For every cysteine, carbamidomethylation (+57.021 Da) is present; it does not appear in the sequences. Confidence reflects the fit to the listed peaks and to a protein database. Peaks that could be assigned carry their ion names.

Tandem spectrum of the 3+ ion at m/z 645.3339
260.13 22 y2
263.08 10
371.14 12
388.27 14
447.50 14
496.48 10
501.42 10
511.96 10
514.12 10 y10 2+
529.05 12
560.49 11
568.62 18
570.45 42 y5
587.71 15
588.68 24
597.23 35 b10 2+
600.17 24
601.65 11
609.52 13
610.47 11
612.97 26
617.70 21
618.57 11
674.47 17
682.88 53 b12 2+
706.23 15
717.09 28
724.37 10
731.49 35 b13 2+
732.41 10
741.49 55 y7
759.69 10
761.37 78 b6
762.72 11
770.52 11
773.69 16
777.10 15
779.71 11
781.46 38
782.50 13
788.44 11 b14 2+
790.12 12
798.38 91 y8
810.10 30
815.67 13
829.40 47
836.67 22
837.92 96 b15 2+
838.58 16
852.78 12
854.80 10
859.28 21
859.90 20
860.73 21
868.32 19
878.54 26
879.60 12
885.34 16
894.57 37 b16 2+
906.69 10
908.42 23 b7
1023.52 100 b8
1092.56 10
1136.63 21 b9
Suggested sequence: [+27.9949]-GYIHYVFDLGNGPNVIK, 65%

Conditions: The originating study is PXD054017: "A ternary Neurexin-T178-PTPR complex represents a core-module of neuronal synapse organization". The study's record names Mus musculus and Rattus norvegicus. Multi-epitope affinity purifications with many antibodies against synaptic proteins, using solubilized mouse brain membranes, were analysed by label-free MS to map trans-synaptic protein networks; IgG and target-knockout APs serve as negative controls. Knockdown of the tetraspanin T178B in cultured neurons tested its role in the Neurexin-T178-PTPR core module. Sample conditions: material: brain membrane fraction; treatment: affinity purification with anti-NRX1-3; method: Orbitrap Elite, CID top10. The protease used was trypsin. For these spectra the fragmentation method was CID. Low-resolution MS/MS; allow 0.5 m/z on fragment masses.